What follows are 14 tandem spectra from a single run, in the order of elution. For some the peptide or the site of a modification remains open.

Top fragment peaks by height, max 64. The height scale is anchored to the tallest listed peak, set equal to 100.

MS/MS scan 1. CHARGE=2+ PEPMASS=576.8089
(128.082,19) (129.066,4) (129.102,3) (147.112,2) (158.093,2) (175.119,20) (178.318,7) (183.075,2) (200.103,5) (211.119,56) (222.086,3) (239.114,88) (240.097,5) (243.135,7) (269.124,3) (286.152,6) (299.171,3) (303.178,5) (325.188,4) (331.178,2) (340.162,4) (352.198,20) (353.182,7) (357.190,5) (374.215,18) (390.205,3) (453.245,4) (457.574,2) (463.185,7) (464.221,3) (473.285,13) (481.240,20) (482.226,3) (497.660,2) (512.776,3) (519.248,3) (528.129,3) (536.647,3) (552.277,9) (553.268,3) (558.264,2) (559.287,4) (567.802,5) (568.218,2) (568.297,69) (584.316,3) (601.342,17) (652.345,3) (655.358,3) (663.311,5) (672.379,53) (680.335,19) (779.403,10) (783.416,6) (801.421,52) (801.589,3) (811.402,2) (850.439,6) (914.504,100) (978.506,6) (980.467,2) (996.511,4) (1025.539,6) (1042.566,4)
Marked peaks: nothing assigned
ID: unassigned

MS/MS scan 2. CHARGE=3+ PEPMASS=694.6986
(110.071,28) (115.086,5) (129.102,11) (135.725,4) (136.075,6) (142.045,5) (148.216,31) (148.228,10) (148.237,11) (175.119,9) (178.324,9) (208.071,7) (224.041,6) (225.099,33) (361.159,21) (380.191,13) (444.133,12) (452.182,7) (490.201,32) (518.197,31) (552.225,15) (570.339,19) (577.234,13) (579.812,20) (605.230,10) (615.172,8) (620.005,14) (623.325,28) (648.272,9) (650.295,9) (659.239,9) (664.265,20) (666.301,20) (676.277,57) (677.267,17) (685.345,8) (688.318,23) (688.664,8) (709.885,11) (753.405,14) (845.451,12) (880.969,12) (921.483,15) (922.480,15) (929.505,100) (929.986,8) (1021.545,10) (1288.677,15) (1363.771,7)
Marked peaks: 929.51: y19++, 225.10: b2, 110.07: H immonium, 570.34: y5, 922.48: y8-NH3 isotope, 921.48: y8-NH3, 620.01: y19+++, 753.41: y15++, 845.45: y17++, 880.97: y18++, 709.89: y14++, 175.12: y1
ID: SHPAALSPASPAGRPDPVAQR [90%]
Chemical formula: C89H144N30O28; Error: -1.3 ppm

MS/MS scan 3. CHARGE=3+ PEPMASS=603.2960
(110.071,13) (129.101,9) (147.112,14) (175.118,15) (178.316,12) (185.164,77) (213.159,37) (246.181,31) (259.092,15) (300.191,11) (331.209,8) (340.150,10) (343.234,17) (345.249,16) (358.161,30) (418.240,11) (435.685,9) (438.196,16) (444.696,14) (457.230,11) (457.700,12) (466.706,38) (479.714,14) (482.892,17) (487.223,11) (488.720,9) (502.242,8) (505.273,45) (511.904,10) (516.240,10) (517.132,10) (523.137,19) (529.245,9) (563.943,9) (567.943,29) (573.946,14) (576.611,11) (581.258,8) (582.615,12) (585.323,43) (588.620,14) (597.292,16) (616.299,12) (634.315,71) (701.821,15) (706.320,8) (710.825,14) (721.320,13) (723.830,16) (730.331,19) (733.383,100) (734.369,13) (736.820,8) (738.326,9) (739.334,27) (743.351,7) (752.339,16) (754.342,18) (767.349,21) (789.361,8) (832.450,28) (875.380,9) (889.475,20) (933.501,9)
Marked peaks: 733.38: y7, 185.16: a2, 634.32: y6, 505.27: y5, 585.32: b6, 213.16: b2, 832.45: y8, 739.33: b14++, 730.33: b14-H2O++, 438.20: b8++, 597.29: parent-H2O+++, 175.12: y1, 479.71: b9-H2O++, 110.07: H immonium, 616.30: y6-H2O, 418.24: y4, 300.19: b3, 738.33: b7, 488.72: b9++, 529.25: b10-H2O++, 875.38: b8, 933.50: y9, 706.32: y13++, 331.21: y3, 789.36: y15-H2O++
ID: LVSPTSEHTVVESSGVR plus an aluminium ion in place of three protons (+23.958 Da), site not determined [90%]

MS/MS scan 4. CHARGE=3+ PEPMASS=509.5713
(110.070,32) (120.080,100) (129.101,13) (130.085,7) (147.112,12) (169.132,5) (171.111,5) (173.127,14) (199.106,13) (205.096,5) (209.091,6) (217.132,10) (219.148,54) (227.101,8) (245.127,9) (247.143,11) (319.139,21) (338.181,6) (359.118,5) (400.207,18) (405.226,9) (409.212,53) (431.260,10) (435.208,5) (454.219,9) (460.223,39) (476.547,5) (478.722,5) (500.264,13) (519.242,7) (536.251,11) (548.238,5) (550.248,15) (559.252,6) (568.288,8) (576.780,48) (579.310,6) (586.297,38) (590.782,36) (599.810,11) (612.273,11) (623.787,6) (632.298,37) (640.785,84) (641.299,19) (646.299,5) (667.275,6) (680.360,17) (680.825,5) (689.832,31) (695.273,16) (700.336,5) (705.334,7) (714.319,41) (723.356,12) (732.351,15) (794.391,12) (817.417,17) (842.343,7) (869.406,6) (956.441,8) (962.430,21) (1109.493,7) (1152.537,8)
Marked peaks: 120.08: F immonium, 640.79: y12++, 219.15: a2, 714.32: y13++, 586.30: y5, 110.07: H immonium, 319.14: y2, 794.39: y7, 723.36: y6, 247.14: b2, 612.27: y11++, 405.23: internal HPAV, 245.13: y4++, 1109.49: b11, 519.24: y9++, 205.10: internal FG, 171.11: internal AV, 359.12: internal DDQ, 476.55: y13+++
ID: VFGADDQAHPAVHY [99%]
Chemical formula: C69H95N19O21; Error: -1.9 ppm

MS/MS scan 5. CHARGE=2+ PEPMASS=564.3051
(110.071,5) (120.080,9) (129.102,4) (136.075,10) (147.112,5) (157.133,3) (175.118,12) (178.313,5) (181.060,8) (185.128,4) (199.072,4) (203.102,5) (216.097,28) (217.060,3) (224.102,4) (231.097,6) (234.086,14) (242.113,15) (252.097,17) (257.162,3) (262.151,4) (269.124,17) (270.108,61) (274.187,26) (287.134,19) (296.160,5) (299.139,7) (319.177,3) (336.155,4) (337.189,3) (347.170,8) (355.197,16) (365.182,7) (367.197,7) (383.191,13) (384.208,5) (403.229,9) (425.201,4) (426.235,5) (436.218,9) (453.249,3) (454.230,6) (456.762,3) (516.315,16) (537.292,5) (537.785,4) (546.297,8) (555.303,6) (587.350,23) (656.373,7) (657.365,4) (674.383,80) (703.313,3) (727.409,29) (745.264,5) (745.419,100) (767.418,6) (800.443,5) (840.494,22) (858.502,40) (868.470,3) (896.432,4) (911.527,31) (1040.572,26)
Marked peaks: 745.42: y7, 674.38: y6, 270.11: b3, 858.50: y8, 911.53: y9-H2O, 727.41: y7-H2O, 1040.57: y10, 274.19: y2, 587.35: y5, 840.49: y8-H2O, 252.10: b3-H2O, 355.20: a4, 516.32: y4, 242.11: a3, 383.19: b4, 175.12: y1, 403.23: y3, 436.22: b5-H2O, 181.06: b2-H2O, 656.37: y6-H2O, 367.20: internal Q[Ammonia-loss]ALA, 365.18: b4-H2O, 555.30: parent-H2O++, 454.23: b5, 296.16: internal Q[Ammonia-loss]AL, 426.24: a5, 199.07: b2, 185.13: internal AL, 157.13: internal AL-CO, 456.76: y9-NH3++, 257.16: y2-NH3
ID: SQ[Ammonia-loss]ALASAIEVR [65%] or none of these [35%]

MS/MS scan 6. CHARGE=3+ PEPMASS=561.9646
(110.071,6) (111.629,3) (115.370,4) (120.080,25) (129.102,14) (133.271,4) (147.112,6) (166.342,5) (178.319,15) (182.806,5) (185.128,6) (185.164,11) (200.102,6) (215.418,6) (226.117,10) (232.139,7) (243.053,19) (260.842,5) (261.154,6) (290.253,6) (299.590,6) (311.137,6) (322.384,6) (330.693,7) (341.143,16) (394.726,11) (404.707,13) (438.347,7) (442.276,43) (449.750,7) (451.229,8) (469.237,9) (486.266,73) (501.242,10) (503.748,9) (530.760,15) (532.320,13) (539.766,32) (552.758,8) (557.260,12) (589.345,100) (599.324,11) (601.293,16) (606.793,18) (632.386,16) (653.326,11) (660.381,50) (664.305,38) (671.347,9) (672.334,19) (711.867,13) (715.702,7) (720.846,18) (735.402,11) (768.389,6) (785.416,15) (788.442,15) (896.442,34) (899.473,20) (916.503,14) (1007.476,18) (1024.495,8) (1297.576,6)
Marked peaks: 589.35: b5, 486.27: y4, 660.38: b6, 442.28: b4, 896.44: y8, 539.77: y10-NH3++, 120.08: F immonium, 899.47: b8, 672.33: y6, 1007.48: y9-NH3, 632.39: a6, 341.14: internal DPQ, 601.29: y5, 788.44: b7, 785.42: y7, 129.10: y1-H2O, 394.73: b7++, 226.12: internal PQ, 503.75: y9-H2O++, 469.24: y4-NH3, 1024.50: y9, 330.69: b6++, 147.11: y1, 261.15: y2, 311.14: internal AQQ[Ammonia-loss], 185.13: internal LA, 768.39: y7-NH3, 200.10: internal AQ
ID: RLTAFAQQ[Ammonia-loss]LADPQNK [70%] or none of these [30%]

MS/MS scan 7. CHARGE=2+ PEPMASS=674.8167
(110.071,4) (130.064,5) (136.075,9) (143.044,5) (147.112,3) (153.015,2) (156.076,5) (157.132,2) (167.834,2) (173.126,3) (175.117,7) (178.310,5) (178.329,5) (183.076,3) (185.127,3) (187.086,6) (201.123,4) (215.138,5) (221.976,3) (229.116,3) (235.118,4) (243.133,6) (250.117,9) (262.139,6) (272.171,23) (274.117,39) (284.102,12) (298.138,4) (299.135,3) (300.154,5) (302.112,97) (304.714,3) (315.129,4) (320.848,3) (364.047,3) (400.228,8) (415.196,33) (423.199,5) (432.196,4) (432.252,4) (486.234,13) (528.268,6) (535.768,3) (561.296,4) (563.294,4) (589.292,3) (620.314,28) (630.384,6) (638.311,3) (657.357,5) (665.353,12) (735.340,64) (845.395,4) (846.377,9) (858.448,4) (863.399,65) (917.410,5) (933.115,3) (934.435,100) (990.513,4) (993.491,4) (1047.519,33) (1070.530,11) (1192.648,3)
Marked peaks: 934.44: y8, 302.11: b2, 863.40: y7, 735.34: y6, 274.12: a2, 1047.52: y9, 415.20: b3, 620.31: y5, 272.17: y2, 486.23: b4, 284.10: b2-H2O, 136.08: Y immonium, 846.38: y7-NH3, 400.23: y3, 175.12: y1, 917.41: y8-NH3, 563.29: y4, 315.13: internal AQN[Deamidated], 185.13: internal LA, 157.13: internal LA-CO
ID: DWLAQN[Deamidated]GYQPR [99%]
Chemical formula: C60H85N17O19; Error: -1.4 ppm

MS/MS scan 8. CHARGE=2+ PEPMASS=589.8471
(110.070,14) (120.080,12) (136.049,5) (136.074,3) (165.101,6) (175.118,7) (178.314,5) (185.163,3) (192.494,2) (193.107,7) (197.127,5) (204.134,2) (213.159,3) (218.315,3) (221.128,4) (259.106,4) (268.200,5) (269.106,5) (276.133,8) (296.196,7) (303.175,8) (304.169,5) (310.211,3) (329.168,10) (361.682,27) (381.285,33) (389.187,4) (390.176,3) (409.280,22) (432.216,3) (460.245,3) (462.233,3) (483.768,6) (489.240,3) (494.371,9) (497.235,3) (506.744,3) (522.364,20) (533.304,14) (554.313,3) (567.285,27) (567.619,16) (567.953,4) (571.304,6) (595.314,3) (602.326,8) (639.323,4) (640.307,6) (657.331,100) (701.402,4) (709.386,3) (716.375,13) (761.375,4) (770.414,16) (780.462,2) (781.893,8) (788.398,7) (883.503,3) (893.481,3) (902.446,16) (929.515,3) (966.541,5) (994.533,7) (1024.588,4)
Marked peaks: 657.33: y5, 381.29: a4, 409.28: b4, 522.36: b5, 770.41: y6, 533.30: y9++, 329.17: y5++, 494.37: a5, 303.18: y2, 296.20: b3, 175.12: y1, 640.31: y5-NH3, 483.77: y8++, 197.13: internal T[Dehydrated]L, 268.20: a3, 966.54: y8, 639.32: y5-H2O, 310.21: internal T[Dehydrated]LI, 213.16: b2, 185.16: a2, 883.50: y7, 432.22: y3
ID: LVT[Dehydrated]LIPQEQR [90%]
Chemical formula: C53H91N15O15; Error: -1.9 ppm

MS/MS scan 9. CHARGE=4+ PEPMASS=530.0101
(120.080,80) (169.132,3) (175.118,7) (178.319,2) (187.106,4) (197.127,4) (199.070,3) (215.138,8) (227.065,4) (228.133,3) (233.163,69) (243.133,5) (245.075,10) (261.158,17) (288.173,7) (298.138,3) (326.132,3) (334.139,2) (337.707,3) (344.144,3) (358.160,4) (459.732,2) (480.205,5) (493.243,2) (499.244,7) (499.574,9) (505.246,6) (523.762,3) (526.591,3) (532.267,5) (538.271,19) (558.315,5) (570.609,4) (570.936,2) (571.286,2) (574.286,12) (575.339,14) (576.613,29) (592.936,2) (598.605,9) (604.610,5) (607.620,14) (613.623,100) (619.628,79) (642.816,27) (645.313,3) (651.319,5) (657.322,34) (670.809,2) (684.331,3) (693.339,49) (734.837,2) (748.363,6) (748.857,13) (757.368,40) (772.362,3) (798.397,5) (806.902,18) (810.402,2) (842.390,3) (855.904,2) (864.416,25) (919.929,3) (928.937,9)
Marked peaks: nothing assigned
ID: unknown

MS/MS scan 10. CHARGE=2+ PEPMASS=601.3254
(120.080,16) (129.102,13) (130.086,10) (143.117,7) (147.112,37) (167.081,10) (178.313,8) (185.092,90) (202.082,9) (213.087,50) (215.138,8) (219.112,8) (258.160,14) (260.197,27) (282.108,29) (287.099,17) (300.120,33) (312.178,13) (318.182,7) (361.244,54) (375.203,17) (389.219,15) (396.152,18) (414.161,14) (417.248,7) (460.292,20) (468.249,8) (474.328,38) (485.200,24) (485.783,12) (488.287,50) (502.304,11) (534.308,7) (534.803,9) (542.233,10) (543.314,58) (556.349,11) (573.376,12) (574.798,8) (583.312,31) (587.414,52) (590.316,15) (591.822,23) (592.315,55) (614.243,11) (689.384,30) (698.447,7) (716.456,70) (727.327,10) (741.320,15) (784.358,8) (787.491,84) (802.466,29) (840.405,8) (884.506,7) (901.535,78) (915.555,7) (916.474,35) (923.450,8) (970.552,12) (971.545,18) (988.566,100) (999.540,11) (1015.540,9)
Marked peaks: 988.57: y9, 185.09: a2, 787.49: y7, 901.54: y8, 716.46: y6, 543.31: y10++, 592.32: parent-NH3++, 361.24: y3, 587.41: y5, 213.09: b2, 474.33: y4, 147.11: y1, 300.12: b3, 282.11: b3-H2O, 260.20: y2, 485.20: b5, 591.82: parent-H2O++, 971.55: y9-NH3, 396.15: b4-H2O, 414.16: b4, 129.10: y1-H2O, 485.78: y9-H2O++, 970.55: y9-H2O, 614.24: b6, 130.09: y1-NH3, 727.33: b7, 202.08: internal SN, 534.80: y10-NH3++, 840.41: b8, 215.14: internal LT, 923.45: b9-H2O, 698.45: y6-H2O, 884.51: y8-NH3, 534.31: y10-H2O++
ID: DPSNAELLTLK picked at isotope +1 [99%]
Chemical formula: C52H89N13O19

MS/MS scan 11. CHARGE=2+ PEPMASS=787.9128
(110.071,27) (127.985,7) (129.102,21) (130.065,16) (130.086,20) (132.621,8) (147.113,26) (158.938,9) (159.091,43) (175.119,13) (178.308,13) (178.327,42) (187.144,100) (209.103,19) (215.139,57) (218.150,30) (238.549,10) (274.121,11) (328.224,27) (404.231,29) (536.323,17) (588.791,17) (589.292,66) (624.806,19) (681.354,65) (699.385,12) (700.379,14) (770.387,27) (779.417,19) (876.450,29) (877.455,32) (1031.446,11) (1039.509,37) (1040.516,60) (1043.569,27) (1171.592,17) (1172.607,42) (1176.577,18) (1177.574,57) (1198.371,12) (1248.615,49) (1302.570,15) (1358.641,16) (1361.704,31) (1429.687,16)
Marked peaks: 187.14: a2, 215.14: b2, 159.09: W immonium, 1039.51: y8, 877.46: y7 isotope, 218.15: y2, 404.23: y3, 876.45: y7, 110.07: H immonium, 328.22: b3, 147.11: y1, 129.10: y1-H2O, 130.09: y1-NH3, 209.10: internal AH, 1176.58: y9, 536.32: b5, 588.79: y9++, 1171.59: b10, 699.39: b6
ID: TILAHYTELEWAK [99%]
Chemical formula: C74H111N17O21; Error: -1.9 ppm

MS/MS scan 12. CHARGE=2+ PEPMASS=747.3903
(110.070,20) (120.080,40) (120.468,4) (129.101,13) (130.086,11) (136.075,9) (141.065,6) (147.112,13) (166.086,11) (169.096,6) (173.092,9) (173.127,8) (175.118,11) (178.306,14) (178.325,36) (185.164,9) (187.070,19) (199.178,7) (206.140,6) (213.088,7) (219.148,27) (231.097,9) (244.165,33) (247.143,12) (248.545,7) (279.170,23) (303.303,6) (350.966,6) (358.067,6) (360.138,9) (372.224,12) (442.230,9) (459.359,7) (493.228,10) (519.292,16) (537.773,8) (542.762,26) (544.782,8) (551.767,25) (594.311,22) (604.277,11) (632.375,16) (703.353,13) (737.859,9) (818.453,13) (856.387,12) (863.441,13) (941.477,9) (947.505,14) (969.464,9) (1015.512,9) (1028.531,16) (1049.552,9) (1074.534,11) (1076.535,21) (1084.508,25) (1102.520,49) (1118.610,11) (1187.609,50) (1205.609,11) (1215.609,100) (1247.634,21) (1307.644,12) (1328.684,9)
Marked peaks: 1215.61: b11, 1187.61: a11, 1102.52: b10, 120.08: F immonium, 219.15: a2, 542.76: b10-H2O++, 1084.51: b10-H2O, 551.77: b10++, 279.17: y2, 1247.63: y11, 187.07: internal EG, 703.35: b6, 247.14: b2, 1118.61: y10, 166.09: y1, 1074.53: a10, 1328.68: b12, 442.23: b8-H2O++
ID: VFEGNRPTNSIIF [50%] or VFEGNRPTNSILF [50%]

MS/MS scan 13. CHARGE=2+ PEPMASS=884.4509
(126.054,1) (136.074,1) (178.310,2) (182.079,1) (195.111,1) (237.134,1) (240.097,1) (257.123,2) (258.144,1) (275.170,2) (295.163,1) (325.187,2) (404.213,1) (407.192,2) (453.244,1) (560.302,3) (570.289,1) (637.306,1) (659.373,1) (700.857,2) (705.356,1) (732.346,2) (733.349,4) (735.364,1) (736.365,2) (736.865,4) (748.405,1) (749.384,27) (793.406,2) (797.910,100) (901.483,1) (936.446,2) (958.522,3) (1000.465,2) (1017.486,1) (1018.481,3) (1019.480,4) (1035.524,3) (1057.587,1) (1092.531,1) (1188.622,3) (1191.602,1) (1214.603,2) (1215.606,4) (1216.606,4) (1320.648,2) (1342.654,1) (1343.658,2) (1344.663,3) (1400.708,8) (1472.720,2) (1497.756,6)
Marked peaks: 797.91: y15++, 749.38: y14++, 1400.71: y13, 1497.76: y14, 958.52: y9, 560.30: y5, 1188.62: y11, 700.86: y13++, 407.19: internal PPPD, 275.17: y2, 659.37: y6, 404.21: y3, 1057.59: y10, 195.11: internal PP, 258.14: y2-NH3
ID: TAPPPDMVAEVVGVEQK picked at isotope +1 [99%]
Chemical formula: C77H127N19O26S

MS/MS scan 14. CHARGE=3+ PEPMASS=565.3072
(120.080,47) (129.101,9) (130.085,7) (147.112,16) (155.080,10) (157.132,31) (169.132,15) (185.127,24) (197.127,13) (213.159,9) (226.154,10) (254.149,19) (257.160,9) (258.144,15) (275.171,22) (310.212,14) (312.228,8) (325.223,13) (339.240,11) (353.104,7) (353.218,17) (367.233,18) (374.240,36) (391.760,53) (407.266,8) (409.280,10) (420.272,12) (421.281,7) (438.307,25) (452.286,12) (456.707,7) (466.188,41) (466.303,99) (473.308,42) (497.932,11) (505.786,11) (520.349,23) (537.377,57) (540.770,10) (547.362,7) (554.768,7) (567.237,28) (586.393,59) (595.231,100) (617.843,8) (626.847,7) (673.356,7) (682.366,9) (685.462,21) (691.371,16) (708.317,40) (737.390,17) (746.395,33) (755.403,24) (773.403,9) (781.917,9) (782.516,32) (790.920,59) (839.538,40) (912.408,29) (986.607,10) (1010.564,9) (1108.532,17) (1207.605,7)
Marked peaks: 595.23: b5, 586.39: y5, 790.92: y14++, 391.76: y7++, 120.08: F immonium, 473.31: y4, 708.32: b6, 839.54: y8, 374.24: y3, 746.40: y13-H2O++, 782.52: y7, 157.13: a2, 912.41: b8, 567.24: a5, 185.13: b2, 755.40: y13++, 275.17: y2, 685.46: y6, 254.15: internal GPV, 367.23: internal GPVL, 1108.53: b10, 147.11: y1, 691.37: y12++, 169.13: internal PV-CO, 258.14: y2-NH3, 310.21: internal PVL, 197.13: internal PV, 420.27: y8++, 409.28: internal PVLV, 986.61: y9, 155.08: internal GP, 781.92: y14-H2O++, 213.16: internal VL, 682.37: y12-H2O++, 257.16: y2-H2O, 129.10: y1-H2O, 617.84: y11-H2O++, 312.23: internal VLV, 626.85: y11++, 130.09: y1-NH3
ID: IAQEEIFGPVLVVQK, carrying an aluminium ion in place of three protons (+23.958 Da) at an undetermined site [90%]

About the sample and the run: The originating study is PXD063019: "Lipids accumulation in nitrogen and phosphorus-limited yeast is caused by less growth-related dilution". The study's record names Yarrowia lipolytica and Rhodotorula toruloides. The sample: strain: IFO0880; material: cells; method: label-free data-dependent acquisition, Orbitrap Fusion Lumos. Digestion was done with trypsin. Fragmentation mode: HCD.